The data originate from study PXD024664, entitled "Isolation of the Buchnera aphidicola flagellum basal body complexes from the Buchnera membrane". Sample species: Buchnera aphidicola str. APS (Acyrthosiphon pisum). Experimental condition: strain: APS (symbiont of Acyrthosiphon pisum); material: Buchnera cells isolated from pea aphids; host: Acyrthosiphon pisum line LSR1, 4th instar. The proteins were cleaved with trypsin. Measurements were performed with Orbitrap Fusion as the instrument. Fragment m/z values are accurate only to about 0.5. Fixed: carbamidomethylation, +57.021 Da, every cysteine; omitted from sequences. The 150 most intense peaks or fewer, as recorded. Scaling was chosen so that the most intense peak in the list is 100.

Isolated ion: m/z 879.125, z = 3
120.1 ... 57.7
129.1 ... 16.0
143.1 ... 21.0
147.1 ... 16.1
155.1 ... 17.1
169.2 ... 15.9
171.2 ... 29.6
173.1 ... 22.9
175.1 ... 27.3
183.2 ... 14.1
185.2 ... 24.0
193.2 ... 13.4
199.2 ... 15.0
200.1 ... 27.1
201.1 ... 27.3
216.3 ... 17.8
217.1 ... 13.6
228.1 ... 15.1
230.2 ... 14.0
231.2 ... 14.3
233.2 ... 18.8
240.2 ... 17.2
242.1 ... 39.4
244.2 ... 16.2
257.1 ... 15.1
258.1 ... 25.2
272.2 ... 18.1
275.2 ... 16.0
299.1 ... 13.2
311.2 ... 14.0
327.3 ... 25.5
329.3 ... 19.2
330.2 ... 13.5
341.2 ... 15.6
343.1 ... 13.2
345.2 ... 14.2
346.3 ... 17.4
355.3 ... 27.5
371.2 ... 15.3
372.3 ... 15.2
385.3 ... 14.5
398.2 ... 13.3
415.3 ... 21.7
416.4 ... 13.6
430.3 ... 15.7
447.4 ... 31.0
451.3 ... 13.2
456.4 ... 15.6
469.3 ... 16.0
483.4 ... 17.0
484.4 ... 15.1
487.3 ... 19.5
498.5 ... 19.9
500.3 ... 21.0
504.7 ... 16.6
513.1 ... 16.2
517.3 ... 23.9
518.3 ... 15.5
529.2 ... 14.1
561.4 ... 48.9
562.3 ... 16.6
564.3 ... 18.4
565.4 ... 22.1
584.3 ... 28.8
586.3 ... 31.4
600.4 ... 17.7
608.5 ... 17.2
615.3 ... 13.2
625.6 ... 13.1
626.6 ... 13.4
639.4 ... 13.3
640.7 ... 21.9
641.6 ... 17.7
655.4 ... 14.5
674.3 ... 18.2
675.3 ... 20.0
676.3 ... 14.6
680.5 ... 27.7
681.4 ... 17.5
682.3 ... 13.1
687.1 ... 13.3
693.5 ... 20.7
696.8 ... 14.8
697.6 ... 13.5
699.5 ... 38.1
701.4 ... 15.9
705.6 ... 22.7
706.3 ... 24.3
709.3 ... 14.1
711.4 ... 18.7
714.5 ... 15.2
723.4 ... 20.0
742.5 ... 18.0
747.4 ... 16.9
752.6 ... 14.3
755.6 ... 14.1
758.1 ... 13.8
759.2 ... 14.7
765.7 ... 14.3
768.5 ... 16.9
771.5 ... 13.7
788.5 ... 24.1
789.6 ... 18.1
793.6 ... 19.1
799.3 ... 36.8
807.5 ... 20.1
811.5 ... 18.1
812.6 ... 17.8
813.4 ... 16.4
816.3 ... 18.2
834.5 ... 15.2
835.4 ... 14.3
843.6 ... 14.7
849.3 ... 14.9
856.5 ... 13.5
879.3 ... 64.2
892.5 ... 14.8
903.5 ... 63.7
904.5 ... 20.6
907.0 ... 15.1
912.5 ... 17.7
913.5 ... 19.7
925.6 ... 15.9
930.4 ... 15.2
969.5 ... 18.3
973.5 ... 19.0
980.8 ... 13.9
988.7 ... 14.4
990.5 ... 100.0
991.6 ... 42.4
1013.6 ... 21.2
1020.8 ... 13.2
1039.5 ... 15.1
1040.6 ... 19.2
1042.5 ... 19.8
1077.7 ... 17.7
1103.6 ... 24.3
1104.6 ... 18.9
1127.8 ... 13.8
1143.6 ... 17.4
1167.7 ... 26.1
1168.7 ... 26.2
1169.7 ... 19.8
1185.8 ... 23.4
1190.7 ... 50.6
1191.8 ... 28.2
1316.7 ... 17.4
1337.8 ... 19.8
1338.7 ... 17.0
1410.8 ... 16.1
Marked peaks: y(9) = 990.5, y(8) = 903.5, immonium F = 120.1, y(11) = 1190.7, y(5) = 561.4, y(9) M+1 = 991.6, b(3) = 242.1, b(8) = 699.5, b(7) = 586.3, y(4) = 447.4, b(2) = 171.2, y(11) M+1 = 1191.8, b(4) = 355.3, y(10) = 1103.6, y(7) = 788.5, y(8) M+1 = 904.5, y(12) = 1337.8, y(3)-NH3 = 329.3, y(10) M+1 = 1104.6, y(3) = 346.3, y(12) M+1 = 1338.7, y(5) M+1 = 562.3, y(1) = 147.1, y(2) = 275.2, y(18)++ = 925.6, y(4)-NH3 = 430.3, b(10) = 843.6
Candidate peptides:
- IGAISSGISGSGPTIFSISDNINTAQK (99%)
PTMs: none | Theoretical neutral mass: 2634.3501 Da | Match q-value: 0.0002 | Source protein: Homoserine kinase (thrB, O66132) | Order not shown by the fragments: I1-G2, S5-G7, S11-I15, N21-I22